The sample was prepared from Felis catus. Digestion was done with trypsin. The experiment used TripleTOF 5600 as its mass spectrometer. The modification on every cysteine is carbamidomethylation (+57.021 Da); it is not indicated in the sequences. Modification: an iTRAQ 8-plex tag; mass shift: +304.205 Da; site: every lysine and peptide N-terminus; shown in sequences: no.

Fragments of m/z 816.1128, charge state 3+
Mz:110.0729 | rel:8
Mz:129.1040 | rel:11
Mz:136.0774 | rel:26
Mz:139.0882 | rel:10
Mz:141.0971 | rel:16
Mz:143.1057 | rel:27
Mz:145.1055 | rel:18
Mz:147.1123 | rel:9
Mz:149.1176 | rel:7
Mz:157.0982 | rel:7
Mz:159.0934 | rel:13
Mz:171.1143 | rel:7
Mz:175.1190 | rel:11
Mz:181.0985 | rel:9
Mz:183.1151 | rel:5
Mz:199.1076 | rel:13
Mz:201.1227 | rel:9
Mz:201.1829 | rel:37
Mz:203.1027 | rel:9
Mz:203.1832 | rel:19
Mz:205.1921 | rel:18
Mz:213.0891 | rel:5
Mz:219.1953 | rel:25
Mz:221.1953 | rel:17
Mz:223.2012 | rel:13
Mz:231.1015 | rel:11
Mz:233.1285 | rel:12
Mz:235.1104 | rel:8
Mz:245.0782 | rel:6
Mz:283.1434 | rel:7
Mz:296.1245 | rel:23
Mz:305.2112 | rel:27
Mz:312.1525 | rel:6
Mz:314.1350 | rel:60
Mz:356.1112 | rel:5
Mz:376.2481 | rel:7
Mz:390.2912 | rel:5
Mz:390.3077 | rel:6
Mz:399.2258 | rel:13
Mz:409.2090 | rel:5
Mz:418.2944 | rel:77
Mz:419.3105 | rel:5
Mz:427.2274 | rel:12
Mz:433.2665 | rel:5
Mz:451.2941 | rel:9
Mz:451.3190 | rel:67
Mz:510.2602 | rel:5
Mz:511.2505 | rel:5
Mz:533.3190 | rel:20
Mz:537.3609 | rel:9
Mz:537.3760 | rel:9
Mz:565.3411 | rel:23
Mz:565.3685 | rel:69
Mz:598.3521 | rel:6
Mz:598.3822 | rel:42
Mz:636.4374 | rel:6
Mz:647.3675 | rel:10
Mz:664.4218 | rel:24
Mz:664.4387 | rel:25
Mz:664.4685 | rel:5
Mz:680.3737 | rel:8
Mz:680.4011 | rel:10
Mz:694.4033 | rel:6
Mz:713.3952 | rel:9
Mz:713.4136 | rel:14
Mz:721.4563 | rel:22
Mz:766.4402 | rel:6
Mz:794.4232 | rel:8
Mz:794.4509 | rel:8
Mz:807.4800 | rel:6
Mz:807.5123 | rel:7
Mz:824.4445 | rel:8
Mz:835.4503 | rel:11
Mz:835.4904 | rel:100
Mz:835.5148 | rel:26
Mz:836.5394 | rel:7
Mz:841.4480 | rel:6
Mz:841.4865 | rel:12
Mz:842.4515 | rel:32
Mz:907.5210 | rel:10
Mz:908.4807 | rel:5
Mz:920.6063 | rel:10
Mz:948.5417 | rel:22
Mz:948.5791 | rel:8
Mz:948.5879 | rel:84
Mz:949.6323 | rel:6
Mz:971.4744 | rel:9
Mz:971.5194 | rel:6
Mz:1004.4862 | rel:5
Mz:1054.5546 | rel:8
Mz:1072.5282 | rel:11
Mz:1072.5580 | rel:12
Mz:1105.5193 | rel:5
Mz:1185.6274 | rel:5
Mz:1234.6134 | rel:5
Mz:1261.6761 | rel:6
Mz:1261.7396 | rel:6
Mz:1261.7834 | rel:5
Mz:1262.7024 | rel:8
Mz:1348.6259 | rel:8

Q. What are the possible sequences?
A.
#1 LFVGNLPTDITEEDFK (near certain, 99%)

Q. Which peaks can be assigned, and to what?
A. int. PTD-H2O (296.1245), whole tag (305.2112), int. PTD (314.1350), a_1+ (390.3077), b_1+ (418.2944), y_1+ (451.3190), a_2+ (537.3760), b_2+ (565.3685), y_2+ (598.3822), a_3+ (636.4374), b_3+ (664.4387), y_3+ (713.4136), b_4+ (721.4563), y_4-H2O+ (824.4445), b_5+ (835.4904), y_4+ (842.4515), b_6+ (948.5791), y_6-H2O+ (1054.5546), y_6+ (1072.5580), y_7+ (1185.6274)

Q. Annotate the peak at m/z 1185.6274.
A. m/z 1185.6274 is assigned as y_7+, that is, the last 7 residues (ITEEDFK), charge 1+.

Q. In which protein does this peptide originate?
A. Paraspeckle component 1 (PSPC1, A0ABI7ZLU1), residues 82 to 97.

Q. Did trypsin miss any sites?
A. Zero.